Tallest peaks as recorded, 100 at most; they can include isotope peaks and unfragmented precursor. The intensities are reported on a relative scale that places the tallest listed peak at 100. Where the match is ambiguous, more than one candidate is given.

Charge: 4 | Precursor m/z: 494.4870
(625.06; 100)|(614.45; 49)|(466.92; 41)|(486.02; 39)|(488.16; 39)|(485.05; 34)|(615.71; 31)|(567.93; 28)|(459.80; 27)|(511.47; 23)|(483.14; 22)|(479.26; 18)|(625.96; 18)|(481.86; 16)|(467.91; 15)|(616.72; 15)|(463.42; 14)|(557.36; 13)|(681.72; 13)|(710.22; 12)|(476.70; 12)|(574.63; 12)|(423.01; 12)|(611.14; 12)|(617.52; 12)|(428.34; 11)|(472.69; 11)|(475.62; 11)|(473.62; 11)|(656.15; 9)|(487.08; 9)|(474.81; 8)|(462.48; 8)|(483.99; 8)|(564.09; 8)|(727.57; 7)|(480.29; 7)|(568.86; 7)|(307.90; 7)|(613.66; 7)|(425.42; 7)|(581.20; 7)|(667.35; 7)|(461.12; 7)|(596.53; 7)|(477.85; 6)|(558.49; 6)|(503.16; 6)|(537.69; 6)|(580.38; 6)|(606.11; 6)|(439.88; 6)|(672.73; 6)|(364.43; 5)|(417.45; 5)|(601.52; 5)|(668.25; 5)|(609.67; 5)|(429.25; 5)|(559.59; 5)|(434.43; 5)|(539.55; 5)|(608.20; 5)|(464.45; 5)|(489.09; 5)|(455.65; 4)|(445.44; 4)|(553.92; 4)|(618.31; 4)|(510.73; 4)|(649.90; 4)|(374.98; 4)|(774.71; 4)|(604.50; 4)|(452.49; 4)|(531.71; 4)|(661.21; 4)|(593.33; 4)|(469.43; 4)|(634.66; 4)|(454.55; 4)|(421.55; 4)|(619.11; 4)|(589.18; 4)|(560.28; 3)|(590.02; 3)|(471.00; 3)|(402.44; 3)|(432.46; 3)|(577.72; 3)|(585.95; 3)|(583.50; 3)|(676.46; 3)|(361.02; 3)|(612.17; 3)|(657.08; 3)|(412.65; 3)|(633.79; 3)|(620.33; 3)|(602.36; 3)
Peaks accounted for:
y4: 428.34
y5: 557.36
b10²⁺: 511.47
b11²⁺: 567.93
b12²⁺: 625.06
b13²⁺: 681.72
y6 or y12²⁺: 614.45
y5 M+1: 558.49
Peptide call: HVESGTHTGDINLGEGSHK
Posterior probability: 0.99
Modified residues: none
Formula: C81H127N27O31
Error: -0.1 ppm
Bonds covered: 6 of 18
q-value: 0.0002
Stretches of unproven order: H1-D10, G16-K19

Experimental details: The biological source of the sample is Selaginella moellendorffii. For digestion, trypsin was used. Mass spectrometer used: Orbitrap Fusion Lumos. Fragments were measured at unit resolution, so match them within 0.5 m/z.